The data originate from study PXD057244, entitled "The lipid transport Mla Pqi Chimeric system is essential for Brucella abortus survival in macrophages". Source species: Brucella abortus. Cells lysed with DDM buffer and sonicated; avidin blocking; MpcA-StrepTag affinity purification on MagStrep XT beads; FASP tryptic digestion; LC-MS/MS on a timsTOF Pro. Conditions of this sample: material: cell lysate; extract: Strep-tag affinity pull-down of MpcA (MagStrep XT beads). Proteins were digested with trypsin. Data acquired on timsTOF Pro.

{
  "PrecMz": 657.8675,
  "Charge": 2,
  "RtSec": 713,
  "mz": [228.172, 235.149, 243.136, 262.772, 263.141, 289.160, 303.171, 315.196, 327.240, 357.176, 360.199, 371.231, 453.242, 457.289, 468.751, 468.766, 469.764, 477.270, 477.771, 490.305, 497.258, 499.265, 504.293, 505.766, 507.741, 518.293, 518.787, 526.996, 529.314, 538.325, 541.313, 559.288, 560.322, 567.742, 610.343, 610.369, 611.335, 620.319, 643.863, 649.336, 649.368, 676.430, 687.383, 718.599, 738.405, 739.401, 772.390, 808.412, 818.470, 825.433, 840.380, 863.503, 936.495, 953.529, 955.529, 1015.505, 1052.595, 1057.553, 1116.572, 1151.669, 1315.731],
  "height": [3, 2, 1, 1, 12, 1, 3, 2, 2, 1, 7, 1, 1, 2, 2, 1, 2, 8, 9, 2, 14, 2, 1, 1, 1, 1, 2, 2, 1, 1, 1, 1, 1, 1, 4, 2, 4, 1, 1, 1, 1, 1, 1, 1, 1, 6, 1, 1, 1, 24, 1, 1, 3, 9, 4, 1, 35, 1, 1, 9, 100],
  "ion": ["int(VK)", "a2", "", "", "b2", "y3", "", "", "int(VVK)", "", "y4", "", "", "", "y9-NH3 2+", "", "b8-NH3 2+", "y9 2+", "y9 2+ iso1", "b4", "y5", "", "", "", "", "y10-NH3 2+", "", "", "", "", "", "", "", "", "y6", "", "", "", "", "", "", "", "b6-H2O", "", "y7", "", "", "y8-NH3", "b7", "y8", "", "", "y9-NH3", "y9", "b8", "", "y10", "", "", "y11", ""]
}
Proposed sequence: YVVKSQIHAGGR (prob. 0.99)
Modifications: none
Calculated mass: 1313.7204 Da
Error: +0.0 ppm
Bonds covered: 9 of 11
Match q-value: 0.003
Protein's organism: Brucella abortus
Precursor neutral mass: 1313.720 Da
Termini: one end was not made by the enzyme